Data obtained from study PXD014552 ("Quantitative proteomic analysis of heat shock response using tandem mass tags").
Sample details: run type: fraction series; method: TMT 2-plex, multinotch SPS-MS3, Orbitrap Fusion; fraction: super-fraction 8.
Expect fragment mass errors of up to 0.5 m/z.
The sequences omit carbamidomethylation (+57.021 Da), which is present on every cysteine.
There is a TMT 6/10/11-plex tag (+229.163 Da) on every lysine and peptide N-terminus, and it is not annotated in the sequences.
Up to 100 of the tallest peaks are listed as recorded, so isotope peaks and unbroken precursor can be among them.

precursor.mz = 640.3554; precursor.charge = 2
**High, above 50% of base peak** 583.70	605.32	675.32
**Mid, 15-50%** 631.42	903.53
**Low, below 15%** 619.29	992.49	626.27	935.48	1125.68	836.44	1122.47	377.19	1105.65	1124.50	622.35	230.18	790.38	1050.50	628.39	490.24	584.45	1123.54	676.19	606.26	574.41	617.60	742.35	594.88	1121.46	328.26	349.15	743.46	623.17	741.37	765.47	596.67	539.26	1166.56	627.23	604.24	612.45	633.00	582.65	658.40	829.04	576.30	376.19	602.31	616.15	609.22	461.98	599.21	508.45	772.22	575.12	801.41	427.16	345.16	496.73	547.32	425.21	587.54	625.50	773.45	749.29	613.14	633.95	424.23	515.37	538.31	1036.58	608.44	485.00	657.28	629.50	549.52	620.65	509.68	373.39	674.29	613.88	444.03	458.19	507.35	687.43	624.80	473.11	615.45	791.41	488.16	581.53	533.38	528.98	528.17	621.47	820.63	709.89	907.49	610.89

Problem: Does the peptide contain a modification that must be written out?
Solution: Modifications to report: none.

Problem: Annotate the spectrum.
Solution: 675.32 is y6, 790.38 is y7, 903.53 is y8, 377.19 is b1, 490.24 is b2, 605.32 is b3, 765.47 is b4, 836.44 is b5, 935.48 is b6, 992.49 is b7, 1105.65 is b8, 328.26 is y3-NH3, 658.40 is y6-NH3, 349.15 is a1, 631.42 is parent-H2O²⁺, 606.26 is b3 isotope, 676.19 is y6 isotope, 791.41 is y7 isotope

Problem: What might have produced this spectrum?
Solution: FLDCAVGLR
Confidence: near certain

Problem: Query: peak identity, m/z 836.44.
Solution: For m/z 836.44, the assignment is b5: the first 5 residues (FLDCA), charge 1+.

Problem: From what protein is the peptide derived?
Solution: Transcriptional regulatory protein SIN3 (SIN3, P22579), residues 1441 to 1449.

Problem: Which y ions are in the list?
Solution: y6, y7 and y8.